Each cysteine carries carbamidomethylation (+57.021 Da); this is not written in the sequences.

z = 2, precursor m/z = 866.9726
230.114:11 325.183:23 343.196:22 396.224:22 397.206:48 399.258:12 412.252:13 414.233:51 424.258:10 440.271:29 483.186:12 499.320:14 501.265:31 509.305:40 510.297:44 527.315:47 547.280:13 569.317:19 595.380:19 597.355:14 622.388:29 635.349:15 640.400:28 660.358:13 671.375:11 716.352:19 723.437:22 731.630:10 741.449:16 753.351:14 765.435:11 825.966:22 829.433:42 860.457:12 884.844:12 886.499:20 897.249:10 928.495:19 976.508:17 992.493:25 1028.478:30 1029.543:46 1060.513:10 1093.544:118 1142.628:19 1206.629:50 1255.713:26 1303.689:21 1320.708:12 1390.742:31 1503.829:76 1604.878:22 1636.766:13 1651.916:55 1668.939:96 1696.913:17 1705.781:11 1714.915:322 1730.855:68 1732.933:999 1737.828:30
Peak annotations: 440.271: y(3) | 569.317: y(4) | 716.352: y(5) | 829.433: y(6) | 992.493: y(7) | 1093.544: y(8) | 547.280: y(8) 2+ | 1206.629: y(9) | 660.358: y(10) 2+ | 1390.742: y(11) | 1503.829: y(12) | 1604.878: y(13) | 230.114: b(2) | 343.196: b(3) | 414.233: b(4) | 527.315: b(5) | 640.400: b(6) | 741.449: b(7) | 765.435: y(6)-CH4SO | 928.495: y(7)-CH4SO | 1029.543: y(8)-CH4SO | 1142.628: y(9)-CH4SO | 1255.713: y(10)-CH4SO | 325.183: b(3)-H2O | 396.224: b(4)-H2O | 397.206: b(4)-NH3 | 509.305: b(5)-H2O | 510.297: b(5)-NH3 | 622.388: b(6)-H2O | 723.437: b(7)-H2O | 886.499: b(8)-H2O | 499.320: a(5) | 1732.933: p | 399.258: internal-TIAL
Interpretation: QTIALITYLM[Oxidation]EHKR
Conf.: near certain, 99%
Modified residues: oxidation on M10
Molecular formula: C77H129N21O22S
Explained intensity: 69%
Bond coverage: 11 of 13
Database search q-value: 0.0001
Residues whose order the peaks leave open: H12-R14

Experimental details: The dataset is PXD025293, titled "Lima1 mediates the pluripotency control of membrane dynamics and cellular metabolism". Derived from Mus musculus. Digestion protease: trypsin. Mass spectrometer used: timsTOF Pro. The software merged each recognised isotope cluster into one peak at charge 1.